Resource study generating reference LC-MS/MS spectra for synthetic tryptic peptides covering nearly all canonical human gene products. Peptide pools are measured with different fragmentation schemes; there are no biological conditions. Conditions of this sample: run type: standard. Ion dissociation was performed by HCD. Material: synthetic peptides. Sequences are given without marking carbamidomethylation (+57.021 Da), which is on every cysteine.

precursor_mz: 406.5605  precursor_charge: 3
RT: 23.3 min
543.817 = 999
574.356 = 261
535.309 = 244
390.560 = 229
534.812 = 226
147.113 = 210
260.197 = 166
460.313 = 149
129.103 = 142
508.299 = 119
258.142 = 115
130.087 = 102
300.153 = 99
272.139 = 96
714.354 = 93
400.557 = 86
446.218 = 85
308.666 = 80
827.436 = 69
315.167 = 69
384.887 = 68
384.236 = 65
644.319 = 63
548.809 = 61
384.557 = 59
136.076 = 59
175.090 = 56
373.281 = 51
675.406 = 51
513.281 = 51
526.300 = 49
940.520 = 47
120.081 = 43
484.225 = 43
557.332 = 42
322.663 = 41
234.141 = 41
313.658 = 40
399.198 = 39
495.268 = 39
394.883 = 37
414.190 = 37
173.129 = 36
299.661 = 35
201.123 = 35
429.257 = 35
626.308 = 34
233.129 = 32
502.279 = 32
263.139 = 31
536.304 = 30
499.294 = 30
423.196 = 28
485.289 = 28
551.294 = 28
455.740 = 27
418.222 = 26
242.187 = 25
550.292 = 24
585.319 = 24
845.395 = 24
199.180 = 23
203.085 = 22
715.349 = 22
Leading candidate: MARSPTNSLLK (confidence 99%)
Elemental formula: C51H92N16O16S | Precursor mass error: -0.1 ppm | Share of listed intensity explained: 66% | Backbone bonds with an ion: 9 of 10 | Measured neutral mass: 1216.660 Da | Residues whose order the peaks leave open: R3-S4
Peak annotations:
| m/z | ion |
|---|---|
| 543.817 | y10^2+ |
| 574.356 | y5 |
| 535.309 | y10-NH3^2+ |
| 534.812 | y10-H2O^2+ |
| 147.113 | y1 |
| 260.197 | y2 |
| 460.313 | y4 |
| 129.103 | y1-H2O |
| 508.299 | y9^2+ |
| 130.087 | y1-NH3 |
| 272.139 | b5^2+ |
| 400.557 | parent-H2O^3+ |
| 446.218 | b4 |
| 315.167 | internal NSL |
| 644.319 | b6 |
| 175.090 | a2 |
| 373.281 | y3 |
| 675.406 | y6 |
| 557.332 | y5-NH3 |
| 322.663 | b6^2+ |
| 313.658 | b6-H2O^2+ |
| 173.129 | internal SL-CO |
| 201.123 | internal SL |
| 626.308 | b6-H2O |
| 499.294 | y9-H2O^2+ |
| 423.196 | b8^2+ |
| 418.222 | a4 |
| 242.187 | y2-H2O |
| 845.395 | b8 |
| 203.085 | b2 |